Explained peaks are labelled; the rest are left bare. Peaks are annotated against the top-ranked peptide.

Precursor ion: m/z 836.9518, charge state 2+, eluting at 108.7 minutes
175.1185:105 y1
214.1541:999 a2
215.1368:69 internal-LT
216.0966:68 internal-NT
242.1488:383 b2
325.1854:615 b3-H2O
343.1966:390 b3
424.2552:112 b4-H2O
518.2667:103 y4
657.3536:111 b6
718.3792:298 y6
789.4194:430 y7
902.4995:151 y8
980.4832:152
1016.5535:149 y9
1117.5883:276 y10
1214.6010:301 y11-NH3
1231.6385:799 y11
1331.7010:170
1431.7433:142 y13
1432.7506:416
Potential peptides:
* (cam)-ALTVNTNIASLNTQR | fair
Precursor neutral mass: 1671.889 Da

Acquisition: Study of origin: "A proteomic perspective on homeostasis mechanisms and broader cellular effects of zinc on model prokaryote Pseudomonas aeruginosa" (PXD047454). Sample source (organism): Pseudomonas aeruginosa PAO1. Sample details: material: cells; medium: M9 minimal medium; time: 16 h (mid-log phase). The enzyme used for digestion was trypsin. Run on Q Exactive.